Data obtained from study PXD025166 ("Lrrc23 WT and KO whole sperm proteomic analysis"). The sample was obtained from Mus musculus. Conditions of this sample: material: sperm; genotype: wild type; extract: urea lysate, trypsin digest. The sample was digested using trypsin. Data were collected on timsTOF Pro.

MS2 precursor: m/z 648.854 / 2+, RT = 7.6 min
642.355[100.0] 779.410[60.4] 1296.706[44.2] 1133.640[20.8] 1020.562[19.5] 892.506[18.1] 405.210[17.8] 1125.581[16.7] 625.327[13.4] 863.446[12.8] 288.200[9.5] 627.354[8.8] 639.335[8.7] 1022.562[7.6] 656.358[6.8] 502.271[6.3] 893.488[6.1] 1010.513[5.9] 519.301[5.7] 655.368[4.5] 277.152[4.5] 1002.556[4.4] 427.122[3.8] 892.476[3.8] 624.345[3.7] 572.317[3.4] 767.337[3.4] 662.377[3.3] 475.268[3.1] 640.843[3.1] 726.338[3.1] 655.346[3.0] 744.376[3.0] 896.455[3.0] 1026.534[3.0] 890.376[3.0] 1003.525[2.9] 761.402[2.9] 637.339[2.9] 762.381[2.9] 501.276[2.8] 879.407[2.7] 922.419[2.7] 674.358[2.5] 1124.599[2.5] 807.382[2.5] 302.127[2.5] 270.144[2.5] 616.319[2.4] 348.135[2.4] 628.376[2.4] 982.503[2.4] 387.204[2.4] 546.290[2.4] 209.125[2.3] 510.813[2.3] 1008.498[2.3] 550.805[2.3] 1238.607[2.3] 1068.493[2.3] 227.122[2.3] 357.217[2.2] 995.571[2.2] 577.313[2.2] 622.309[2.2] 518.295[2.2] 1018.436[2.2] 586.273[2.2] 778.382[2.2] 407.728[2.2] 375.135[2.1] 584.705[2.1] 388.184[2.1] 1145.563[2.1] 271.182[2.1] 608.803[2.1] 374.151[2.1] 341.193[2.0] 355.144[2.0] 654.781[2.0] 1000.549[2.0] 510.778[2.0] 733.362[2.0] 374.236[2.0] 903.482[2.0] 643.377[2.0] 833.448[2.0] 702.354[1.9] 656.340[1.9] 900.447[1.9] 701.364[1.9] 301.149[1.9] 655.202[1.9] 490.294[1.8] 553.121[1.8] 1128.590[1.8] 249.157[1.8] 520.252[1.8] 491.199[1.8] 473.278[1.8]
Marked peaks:
* 249.157 = a2
* 271.182 = y2-NH3
* 277.152 = b2
* 288.200 = y2
* 387.204 = b3-H2O
* 388.184 = b3-NH3
* 405.210 = b3
* 501.276 = b4-NH3
* 502.271 = y8-NH3 2+
* 510.778 = y8 2+
* 518.295 = b4
* 624.345 = y5-H2O
* 625.327 = y5-NH3
* 627.354 = a5
* 637.339 = b5-H2O
* 642.355 = y5
* 655.346 = b5
* 761.402 = y6-H2O
* 762.381 = y6-NH3
* 779.410 = y6
* 863.446 = b7-NH3
* 892.506 = y7
* 1002.556 = y8-H2O
* 1003.525 = y8-NH3
* 1020.562 = y8
* 1133.640 = y9
Proposed peptides: {"YLQIHPQELR": "99%"}
Mods: none; Chemical formula: C59H93N17O16; Calculated mass: 1295.6986 Da; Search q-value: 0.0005; Organism: Mus musculus; Observed mass: 1295.693 Da; Residues whose order the peaks leave open: P6-E8, L9-R10